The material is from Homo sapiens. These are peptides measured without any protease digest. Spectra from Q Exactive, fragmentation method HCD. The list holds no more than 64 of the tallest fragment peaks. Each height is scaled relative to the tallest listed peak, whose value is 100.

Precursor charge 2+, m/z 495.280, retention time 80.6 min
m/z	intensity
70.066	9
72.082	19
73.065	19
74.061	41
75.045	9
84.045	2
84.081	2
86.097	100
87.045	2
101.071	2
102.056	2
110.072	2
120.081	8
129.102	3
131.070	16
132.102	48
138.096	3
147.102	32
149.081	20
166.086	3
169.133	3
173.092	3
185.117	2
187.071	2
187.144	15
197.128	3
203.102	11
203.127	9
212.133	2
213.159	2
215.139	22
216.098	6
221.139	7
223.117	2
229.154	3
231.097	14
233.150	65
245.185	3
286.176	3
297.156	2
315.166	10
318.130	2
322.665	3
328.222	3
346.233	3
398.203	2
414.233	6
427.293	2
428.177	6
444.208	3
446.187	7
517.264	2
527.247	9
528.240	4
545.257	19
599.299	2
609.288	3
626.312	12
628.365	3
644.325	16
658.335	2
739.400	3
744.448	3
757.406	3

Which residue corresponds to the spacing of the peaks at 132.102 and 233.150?
Between the peaks lies a gap of 101.048, matching threonine (T), for which the residue mass is 101.048.

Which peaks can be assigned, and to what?
132.102: y1, 233.150: y2, 346.233: y3, 231.097: b2, 318.130: b3, 446.187: b4, 545.257: b5, 644.325: b6, 757.406: b7, 215.139: y2-18, 328.222: y3-18, 427.293: y4-18, 428.177: b4-18, 527.247: b5-18, 626.312: b6-18, 739.400: b7-18, 74.061: a1, 203.102: a2, 517.264: a5, 213.159: int(VI), 216.098: int(SQ), 297.156: int(SQV-18), 315.166: int(SQV), 414.233: int(SQVV), 444.208: int(ESQV), 72.082: V immonium, 84.045: E-18 immonium, 86.097: L/I immonium, 101.071: Q immonium, 102.056: E immonium

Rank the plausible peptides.
1. TESQVVITL | 99%